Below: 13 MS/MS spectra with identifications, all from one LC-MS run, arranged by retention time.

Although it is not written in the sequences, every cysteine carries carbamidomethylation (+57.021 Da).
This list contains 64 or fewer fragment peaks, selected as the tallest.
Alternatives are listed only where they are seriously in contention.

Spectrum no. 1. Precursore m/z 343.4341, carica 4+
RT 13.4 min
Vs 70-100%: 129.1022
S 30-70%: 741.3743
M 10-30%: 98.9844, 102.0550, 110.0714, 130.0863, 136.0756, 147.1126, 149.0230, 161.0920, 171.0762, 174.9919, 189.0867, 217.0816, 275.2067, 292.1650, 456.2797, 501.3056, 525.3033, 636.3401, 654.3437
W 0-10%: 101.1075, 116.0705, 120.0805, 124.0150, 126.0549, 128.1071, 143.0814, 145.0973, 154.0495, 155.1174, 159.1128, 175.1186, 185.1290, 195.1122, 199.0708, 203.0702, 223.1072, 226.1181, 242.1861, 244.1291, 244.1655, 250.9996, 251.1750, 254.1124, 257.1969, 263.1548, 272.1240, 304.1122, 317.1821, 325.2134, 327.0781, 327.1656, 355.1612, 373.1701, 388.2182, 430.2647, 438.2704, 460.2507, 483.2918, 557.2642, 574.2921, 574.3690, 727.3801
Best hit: LKDTATSESYKK, 0.99
Precursor error: -1.2 ppm
Intensity explained: 46%
Protein: Reticulocalbin-3 (A0A3Q0KPD3)
Observed mass: 1369.707 Da
Interpreted peaks:
- 101.1075: imm. K
- 102.0550: imm. E
- 129.1022: y1-H2O
- 130.0863: y1-NH3
- 136.0756: imm. Y
- 147.1126: y1
- 242.1861: b2
- 257.1969: y2-H2O
- 263.1548: y4²⁺
- 275.2067: y2
- 304.1122: int. SES
- 438.2704: y3
- 525.3033: y4
- 636.3401: y5-H2O
- 654.3437: y5
- 741.3743: y6

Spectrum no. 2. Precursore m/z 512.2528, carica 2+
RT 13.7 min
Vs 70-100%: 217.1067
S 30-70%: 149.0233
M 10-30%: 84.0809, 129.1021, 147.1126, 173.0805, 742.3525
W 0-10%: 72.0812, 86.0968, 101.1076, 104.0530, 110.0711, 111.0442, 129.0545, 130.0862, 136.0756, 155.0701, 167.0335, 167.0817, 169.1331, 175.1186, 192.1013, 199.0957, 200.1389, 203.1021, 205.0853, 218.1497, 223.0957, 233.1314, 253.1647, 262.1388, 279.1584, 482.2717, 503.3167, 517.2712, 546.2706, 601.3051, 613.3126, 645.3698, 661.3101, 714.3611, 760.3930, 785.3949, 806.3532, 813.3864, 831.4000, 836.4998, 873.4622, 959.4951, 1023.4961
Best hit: IRM[+15.9949]EMEAK, 0.85 or something else, 0.15
Precursor error: +2.1 ppm
Intensity explained: 29%
Observed mass: 1022.491 Da
Interpreted peaks:
- 84.0809: imm. K-NH3
- 86.0968: imm. L/I
- 101.1076: imm. K
- 104.0530: imm. M
- 129.1021: y1-H2O
- 130.0862: y1-NH3
- 147.1126: y1
- 200.1389: y2-H2O
- 218.1497: y2
- 253.1647: b2-NH3
- 482.2717: b4-CH4SO
- 546.2706: b4
- 613.3126: b5-CH4SO
- 742.3525: b6-CH4SO
- 806.3532: b6
- 1023.4961: parent

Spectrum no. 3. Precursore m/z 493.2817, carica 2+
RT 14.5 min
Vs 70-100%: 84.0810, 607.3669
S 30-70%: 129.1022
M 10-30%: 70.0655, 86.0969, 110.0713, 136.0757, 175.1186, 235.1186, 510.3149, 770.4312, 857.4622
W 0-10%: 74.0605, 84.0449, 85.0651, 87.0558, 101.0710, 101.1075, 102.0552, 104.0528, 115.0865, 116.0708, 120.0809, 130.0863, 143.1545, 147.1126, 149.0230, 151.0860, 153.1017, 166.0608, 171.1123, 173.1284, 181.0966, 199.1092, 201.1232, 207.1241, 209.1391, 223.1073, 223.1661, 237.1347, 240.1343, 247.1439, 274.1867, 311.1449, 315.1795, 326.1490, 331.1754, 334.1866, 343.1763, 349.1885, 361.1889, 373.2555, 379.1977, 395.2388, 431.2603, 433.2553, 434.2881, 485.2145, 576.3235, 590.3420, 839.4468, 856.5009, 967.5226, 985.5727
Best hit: KSYPHVVR, 0.99
Precursor error: -1.7 ppm
Intensity explained: 67%
Protein: Elongation factor 1-gamma, putative (G4LXB1)
Observed mass: 984.549 Da
Interpreted peaks:
- 70.0655: imm. P
- 84.0810: imm. K-NH3
- 101.1075: a1
- 110.0713: imm. H
- 136.0757: imm. Y
- 175.1186: y1
- 199.1092: b2-NH3
- 207.1241: int. PH-CO
- 209.1391: int. HV-CO
- 235.1186: int. PH
- 237.1347: int. HV
- 274.1867: y2
- 334.1866: int. PHV
- 361.1889: b3-H2O
- 373.2555: y3
- 379.1977: b3
- 433.2553: int. PHVV
- 485.2145: int. SYPH
- 510.3149: y4
- 590.3420: y5-NH3
- 607.3669: y5
- 770.4312: y6
- 839.4468: y7-H2O
- 857.4622: y7

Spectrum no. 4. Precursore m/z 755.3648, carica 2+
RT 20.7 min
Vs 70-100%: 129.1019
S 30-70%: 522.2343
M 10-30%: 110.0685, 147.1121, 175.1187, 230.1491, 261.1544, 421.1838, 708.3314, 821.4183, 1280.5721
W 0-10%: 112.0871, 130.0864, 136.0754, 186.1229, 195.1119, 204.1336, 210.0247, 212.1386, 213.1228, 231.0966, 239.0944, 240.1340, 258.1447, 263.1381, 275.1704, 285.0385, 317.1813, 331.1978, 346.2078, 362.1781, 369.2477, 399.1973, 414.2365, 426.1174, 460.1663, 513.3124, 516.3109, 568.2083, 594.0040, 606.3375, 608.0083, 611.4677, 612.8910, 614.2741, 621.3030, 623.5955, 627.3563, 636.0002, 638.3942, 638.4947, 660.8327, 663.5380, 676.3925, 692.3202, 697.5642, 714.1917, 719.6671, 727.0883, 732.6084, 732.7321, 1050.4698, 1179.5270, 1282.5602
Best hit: TKTENDISVTCGGK, 0.99
Precursor error: +0.6 ppm
Intensity explained: 60%
Protein: Voltage-dependent anion-selective channel,putative (G4M1U8)
Observed mass: 1508.715 Da
Interpreted peaks:
- 129.1019: y1-H2O
- 130.0864: y1-NH3
- 147.1121: y1
- 186.1229: y2-H2O
- 204.1336: y2
- 212.1386: b2-H2O
- 213.1228: b2-NH3
- 230.1491: b2
- 261.1544: y3
- 331.1978: b3
- 421.1838: y4
- 460.1663: int. TEND
- 522.2343: y5
- 621.3030: y6
- 708.3314: y7
- 821.4183: y8
- 1179.5270: y11
- 1280.5721: y12

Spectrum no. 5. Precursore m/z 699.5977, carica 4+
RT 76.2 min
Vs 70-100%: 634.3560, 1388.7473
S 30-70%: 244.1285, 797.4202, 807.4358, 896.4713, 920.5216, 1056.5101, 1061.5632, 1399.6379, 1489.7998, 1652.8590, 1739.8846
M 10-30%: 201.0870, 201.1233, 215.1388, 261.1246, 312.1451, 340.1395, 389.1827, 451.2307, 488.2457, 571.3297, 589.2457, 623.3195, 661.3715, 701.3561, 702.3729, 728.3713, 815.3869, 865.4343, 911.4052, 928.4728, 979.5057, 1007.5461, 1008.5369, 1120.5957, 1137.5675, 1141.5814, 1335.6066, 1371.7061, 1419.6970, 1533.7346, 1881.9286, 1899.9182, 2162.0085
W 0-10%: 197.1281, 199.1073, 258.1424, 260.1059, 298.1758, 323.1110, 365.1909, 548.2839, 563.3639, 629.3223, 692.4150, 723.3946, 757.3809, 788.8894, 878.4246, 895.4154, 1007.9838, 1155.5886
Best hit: KTGAYLFDCSYTPQRPGTHQVNVR, 0.90
Precursor error: +0.3 ppm
Intensity explained: 33%
Observed mass: 2794.362 Da
Interpreted peaks:
- 365.1909: int. HQV
- 634.3560: b6
- 878.4246: b8-H2O
- 1007.5461: y9
- 1007.9838: y17²⁺
- 1371.7061: y12-NH3
- 1388.7473: y12
- 1489.7998: y13
- 1652.8590: y14
- 1739.8846: y15
- 1881.9286: y16-H2O
- 1899.9182: y16
- 2162.0085: y18

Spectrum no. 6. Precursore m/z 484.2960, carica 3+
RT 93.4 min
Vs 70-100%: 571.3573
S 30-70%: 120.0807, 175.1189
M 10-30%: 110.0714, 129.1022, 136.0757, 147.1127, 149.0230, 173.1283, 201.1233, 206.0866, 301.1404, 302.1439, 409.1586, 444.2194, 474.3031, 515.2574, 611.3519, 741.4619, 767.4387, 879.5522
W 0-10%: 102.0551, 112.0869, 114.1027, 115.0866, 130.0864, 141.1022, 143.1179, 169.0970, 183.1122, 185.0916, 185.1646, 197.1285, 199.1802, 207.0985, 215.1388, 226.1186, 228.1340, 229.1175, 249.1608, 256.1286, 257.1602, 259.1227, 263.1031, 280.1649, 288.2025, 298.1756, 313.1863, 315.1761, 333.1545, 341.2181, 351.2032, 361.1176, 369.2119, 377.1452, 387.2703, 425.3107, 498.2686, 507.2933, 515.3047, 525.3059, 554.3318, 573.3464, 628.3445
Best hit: NKPASLVGIPSLVR, 0.99
Precursor error: -0.4 ppm
Intensity explained: 37%
Protein: Gamma-glutamyltransferase-like protein 3 (T03 family) (A0A3Q0KIW6)
Observed mass: 1449.866 Da
Interpreted peaks:
- 112.0869: imm. R-NH3
- 175.1189: y1
- 226.1186: b2-NH3
- 256.1286: int. PAS
- 257.1602: y2-NH3
- 280.1649: int. IPS-H2O
- 298.1756: int. IPS
- 369.2119: int. PASL
- 387.2703: y3
- 474.3031: y4
- 498.2686: b5
- 525.3059: int. PASLVG
- 554.3318: y5-NH3
- 571.3573: y5
- 611.3519: b6
- 741.4619: y7
- 767.4387: b8

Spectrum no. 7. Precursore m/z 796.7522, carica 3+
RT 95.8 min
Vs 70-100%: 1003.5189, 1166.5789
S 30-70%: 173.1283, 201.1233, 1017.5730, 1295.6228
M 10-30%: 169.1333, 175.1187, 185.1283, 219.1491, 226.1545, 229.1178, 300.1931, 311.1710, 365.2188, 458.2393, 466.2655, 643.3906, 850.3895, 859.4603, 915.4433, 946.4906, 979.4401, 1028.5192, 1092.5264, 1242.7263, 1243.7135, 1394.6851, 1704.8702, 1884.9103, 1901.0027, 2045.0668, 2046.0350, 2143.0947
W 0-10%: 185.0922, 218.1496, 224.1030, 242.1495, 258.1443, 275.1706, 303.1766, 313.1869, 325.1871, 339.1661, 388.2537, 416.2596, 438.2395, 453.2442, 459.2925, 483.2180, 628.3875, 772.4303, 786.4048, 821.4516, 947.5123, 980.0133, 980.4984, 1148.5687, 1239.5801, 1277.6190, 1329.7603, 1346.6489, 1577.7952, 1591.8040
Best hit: VFPSGPVNCTSPKPVQQVTFAK, 0.90
Precursor error: +1.7 ppm
Intensity explained: 37%
Observed mass: 2387.235 Da
Interpreted peaks:
- 201.1233: y2-NH3
- 218.1496: y2
- 219.1491: a2
- 311.1710: int. PVN
- 313.1869: int. SPK
- 325.1871: int. PVQ
- 339.1661: int. PSGP
- 365.2188: y3
- 453.2442: int. PVQQ
- 466.2655: y4
- 821.4516: y7
- 1003.5189: b19-H2O²⁺
- 1017.5730: y9
- 1242.7263: y11
- 1329.7603: y12
- 1704.8702: y15
- 1901.0027: y17
- 2045.0668: y19

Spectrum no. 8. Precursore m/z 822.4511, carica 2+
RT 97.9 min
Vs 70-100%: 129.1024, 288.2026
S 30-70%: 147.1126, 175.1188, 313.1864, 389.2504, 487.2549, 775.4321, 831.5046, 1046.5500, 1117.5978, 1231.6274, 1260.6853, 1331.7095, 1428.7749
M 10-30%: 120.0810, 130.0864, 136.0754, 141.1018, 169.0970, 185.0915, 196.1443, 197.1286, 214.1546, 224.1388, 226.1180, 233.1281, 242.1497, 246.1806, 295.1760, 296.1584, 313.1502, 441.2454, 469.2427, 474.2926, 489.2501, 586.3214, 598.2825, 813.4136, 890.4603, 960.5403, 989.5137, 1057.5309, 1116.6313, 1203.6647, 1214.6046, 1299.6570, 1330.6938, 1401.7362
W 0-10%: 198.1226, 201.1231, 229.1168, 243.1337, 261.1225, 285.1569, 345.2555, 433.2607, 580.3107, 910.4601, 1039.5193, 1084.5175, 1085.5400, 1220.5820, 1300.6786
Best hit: KSPAGSGVEPFLEVVK, 0.99
Precursor error: -3.3 ppm
Intensity explained: 49%
Protein: Short chain dehydrogenase,putative (A0A3Q0KIE2)
Observed mass: 1642.888 Da
Interpreted peaks:
- 120.0810: imm. F
- 129.1024: y1-H2O
- 130.0864: y1-NH3
- 147.1126: y1
- 198.1226: b2-H2O
- 226.1180: int. PAG
- 246.1806: y2
- 295.1760: b3-H2O
- 296.1584: b3-NH3
- 313.1502: int. SPAG
- 313.1864: b3
- 441.2454: b5
- 469.2427: int. PAGSGV
- 474.2926: y4
- 487.2549: int. EPFL
- 586.3214: int. PFLEV
- 813.4136: b9
- 831.5046: y7
- 910.4601: b10
- 960.5403: y8
- 1039.5193: b11-H2O
- 1057.5309: b11
- 1116.6313: y10
- 1203.6647: y11
- 1260.6853: y12
- 1299.6570: b13
- 1331.7095: y13
- 1428.7749: y14

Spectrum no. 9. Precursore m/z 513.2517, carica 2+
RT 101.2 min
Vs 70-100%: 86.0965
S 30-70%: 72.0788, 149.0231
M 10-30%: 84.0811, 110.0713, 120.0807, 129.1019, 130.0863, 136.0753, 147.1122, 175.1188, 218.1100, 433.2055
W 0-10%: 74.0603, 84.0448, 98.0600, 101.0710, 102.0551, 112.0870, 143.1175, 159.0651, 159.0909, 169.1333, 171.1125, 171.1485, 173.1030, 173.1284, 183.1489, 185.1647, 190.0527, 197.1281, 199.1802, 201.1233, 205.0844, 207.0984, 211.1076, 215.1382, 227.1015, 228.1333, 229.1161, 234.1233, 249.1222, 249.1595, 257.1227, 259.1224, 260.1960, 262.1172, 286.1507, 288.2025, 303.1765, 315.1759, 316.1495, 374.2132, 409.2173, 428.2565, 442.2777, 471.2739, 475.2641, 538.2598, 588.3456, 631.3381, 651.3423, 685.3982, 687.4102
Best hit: [+42.0106]-M[+15.9949]NFSEVLK, 0.90
Precursor error: -1.1 ppm
Intensity explained: 44%
Protein: HSac2 domain-containing protein (G4VTM0)
Observed mass: 1024.489 Da
Interpreted peaks:
- 72.0788: imm. V
- 84.0448: imm. E-H2O
- 84.0811: imm. K-NH3
- 86.0965: imm. L/I
- 102.0551: imm. E
- 120.0807: imm. F
- 129.1019: y1-H2O
- 130.0863: y1-NH3
- 147.1122: y1
- 190.0527: b1
- 260.1960: y2
- 316.1495: int. SEV
- 471.2739: y4-NH3

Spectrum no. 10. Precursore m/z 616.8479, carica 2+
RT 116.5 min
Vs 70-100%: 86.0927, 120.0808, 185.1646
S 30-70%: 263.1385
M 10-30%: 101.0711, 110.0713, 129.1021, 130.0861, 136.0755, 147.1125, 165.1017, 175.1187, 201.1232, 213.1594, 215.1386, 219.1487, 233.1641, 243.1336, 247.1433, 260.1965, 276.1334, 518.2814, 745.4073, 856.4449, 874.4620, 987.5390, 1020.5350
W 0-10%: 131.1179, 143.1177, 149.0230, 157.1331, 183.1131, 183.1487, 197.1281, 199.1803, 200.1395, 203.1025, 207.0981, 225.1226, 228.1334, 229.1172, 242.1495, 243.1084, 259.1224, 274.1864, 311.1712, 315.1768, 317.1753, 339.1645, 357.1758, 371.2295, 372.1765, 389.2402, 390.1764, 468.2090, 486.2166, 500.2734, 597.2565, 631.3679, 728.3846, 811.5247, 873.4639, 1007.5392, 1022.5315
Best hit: VLFQNLEELK, 0.99
Precursor error: +0.0 ppm
Intensity explained: 56%
Protein: Adenosine deaminase (A0A3Q0KEH2)
Observed mass: 1231.681 Da
Interpreted peaks:
- 101.0711: imm. Q
- 120.0808: imm. F
- 129.1021: y1-H2O
- 130.0861: y1-NH3
- 147.1125: y1
- 185.1646: a2
- 200.1395: int. NL-CO
- 213.1594: b2
- 215.1386: int. LE-CO
- 225.1226: int. LE-H2O
- 228.1334: int. NL
- 243.1084: int. QN
- 243.1336: int. LE
- 260.1965: y2
- 276.1334: int. FQ
- 339.1645: int. NLE-H2O
- 357.1758: int. NLE
- 371.2295: y3-H2O
- 372.1765: int. LEE
- 389.2402: y3
- 390.1764: int. FQN
- 486.2166: int. NLEE
- 500.2734: y4-H2O
- 518.2814: y4
- 631.3679: y5
- 728.3846: y6-NH3
- 745.4073: y6
- 856.4449: y7-NH3
- 873.4639: y7
- 1020.5350: y8

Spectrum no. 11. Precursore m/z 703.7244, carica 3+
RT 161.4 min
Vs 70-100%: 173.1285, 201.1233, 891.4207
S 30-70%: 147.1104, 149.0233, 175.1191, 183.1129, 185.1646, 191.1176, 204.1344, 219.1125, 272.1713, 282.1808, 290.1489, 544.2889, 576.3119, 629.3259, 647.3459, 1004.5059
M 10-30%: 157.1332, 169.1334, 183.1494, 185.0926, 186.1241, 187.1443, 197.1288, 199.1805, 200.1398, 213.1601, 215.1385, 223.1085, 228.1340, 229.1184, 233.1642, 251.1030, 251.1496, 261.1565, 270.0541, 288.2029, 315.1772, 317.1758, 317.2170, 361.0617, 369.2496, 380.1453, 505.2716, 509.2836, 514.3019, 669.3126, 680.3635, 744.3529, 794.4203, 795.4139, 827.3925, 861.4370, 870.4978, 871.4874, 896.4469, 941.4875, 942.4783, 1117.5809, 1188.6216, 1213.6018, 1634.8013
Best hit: VTVIFSTTFKDPDDLLIGK, 0.90
Precursor error: +5.1 ppm
Intensity explained: 21%
Protein: Arp2/3 complex 34 kDa subunit (G4VMP1)
Observed mass: 2108.151 Da
Interpreted peaks:
- 147.1104: y1
- 173.1285: a2
- 183.1129: b2-H2O
- 186.1241: y2-H2O
- 201.1233: b2
- 204.1344: y2
- 282.1808: b3-H2O
- 317.2170: y3
- 870.4978: y8

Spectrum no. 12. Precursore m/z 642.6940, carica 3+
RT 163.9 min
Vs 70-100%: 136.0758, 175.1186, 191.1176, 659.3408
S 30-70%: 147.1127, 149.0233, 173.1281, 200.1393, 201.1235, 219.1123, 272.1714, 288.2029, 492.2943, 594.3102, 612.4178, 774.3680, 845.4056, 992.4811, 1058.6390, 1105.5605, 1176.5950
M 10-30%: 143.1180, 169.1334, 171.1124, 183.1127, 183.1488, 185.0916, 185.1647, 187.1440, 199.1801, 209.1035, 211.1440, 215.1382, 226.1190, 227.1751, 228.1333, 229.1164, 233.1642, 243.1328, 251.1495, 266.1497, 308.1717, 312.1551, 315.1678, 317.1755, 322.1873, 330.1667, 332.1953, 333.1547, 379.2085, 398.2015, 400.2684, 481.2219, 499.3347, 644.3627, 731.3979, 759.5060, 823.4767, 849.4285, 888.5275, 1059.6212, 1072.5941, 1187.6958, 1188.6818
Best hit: LDPSVNIEGLEFLVKPR, 0.99
Precursor error: -1.1 ppm
Intensity explained: 18%
Protein: DNAj homolog subfamily B member, putative (A0A3Q0KM45)
Observed mass: 1925.060 Da
Interpreted peaks:
- 175.1186: y1
- 201.1235: a2
- 229.1164: b2
- 272.1714: y2
- 400.2684: y3
- 499.3347: y4
- 612.4178: y5
- 888.5275: y7
- 1058.6390: y9

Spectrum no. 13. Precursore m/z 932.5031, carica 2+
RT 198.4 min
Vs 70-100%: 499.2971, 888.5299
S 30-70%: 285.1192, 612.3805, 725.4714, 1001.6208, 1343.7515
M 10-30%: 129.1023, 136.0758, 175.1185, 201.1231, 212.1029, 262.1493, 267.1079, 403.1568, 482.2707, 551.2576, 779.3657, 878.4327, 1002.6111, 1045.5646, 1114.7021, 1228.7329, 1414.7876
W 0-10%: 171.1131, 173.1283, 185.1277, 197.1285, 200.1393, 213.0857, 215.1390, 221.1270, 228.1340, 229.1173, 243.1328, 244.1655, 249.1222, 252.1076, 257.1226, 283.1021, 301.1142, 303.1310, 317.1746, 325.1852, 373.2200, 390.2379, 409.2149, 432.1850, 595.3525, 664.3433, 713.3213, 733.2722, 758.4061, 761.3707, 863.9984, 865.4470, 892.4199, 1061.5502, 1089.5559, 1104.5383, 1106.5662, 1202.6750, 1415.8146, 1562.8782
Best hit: NSTFADNLLYLLPNLR, 0.99
Precursor error: +1.4 ppm
Intensity explained: 64%
Protein: Transmembrane protein (A0A3Q0KSY7)
Observed mass: 1862.992 Da
Interpreted peaks:
- 136.0758: imm. Y
- 175.1185: y1
- 200.1393: int. NL-CO
- 212.1029: int. PN
- 221.1270: int. TF-CO
- 228.1340: int. NL
- 249.1222: int. TF
- 285.1192: b3-H2O
- 301.1142: int. ADN
- 303.1310: b3
- 325.1852: int. LPN
- 390.2379: int. LLY
- 432.1850: b4-H2O
- 482.2707: y4-NH3
- 499.2971: y4
- 595.3525: y5-NH3
- 612.3805: y5
- 725.4714: y6
- 733.2722: b7-NH3
- 888.5299: y7
- 1001.6208: y8
- 1114.7021: y9
- 1228.7329: y10
- 1343.7515: y11
- 1414.7876: y12

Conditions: Organism: Schistosoma mansoni. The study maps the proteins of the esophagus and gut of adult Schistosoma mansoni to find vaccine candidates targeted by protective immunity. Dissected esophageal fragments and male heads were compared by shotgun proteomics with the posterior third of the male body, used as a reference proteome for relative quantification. Adult worms perfused from mice at 45 days, fixed in RNAlater, microdissected; sonicated, RapiGest denaturation, reduction/alkylation, trypsin digestion; nano-LC-MS/MS DDA on Q Exactive HF, Orbitrap Fusion (CID/HCD) or Q Exactive (geLC). Recorded for this sample: material: male posterior third (back end); time: adult, 45 days after mouse infection; sex: male. For digestion, trypsin was used.